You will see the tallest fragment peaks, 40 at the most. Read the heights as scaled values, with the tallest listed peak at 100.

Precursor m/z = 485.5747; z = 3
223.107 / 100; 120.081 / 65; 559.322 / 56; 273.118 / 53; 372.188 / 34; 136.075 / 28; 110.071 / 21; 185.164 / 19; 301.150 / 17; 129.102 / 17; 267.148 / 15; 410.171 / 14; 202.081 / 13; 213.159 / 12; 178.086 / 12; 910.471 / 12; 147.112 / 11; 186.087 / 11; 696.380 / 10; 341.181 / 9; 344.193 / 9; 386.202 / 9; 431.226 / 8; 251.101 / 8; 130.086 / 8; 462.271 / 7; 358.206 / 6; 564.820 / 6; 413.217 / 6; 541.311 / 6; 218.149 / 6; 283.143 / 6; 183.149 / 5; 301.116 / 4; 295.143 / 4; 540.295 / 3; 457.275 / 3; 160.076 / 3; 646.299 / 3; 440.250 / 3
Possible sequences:
  SYFFDVHPPFAK 0.99
Mods: none
Chemical formula: C73H95N15O17
Matched intensity: 60%
Bonds covered: 7 of 11
Source protein: Dolichyl-phosphate-mannose--protein mannosyltransferase 4 (PMT4, P46971)
Location: 95-106
Protein's organism: Saccharomyces cerevisiae
Precursor neutral mass: 1453.702 Da
Order not shown by the fragments: S1-Y2, D5-V6, P9-F10
Ion assignments: 147.112: y1 | 218.149: y2 | 462.271: y4 | 559.322: y5 | 696.380: y6 | 910.471: y8 | 251.101: b2 | 129.102: y1-H2O | 130.086: y1-NH3 | 223.107: a2 | 267.148: int(FF-CO) | 295.143: int(FF) | 410.171: int(FFD) | 413.217: int(PPFA) | 110.071: imm H | 120.081: imm F | 136.075: imm Y

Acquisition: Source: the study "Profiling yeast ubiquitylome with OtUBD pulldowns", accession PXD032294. Organism(s): Saccharomyces cerevisiae. The sample: material: whole cell lysate, affinity pulldown eluate; medium: YPD; time: mid-exponential phase. Protease: trypsin. The peptides were measured on Q Exactive.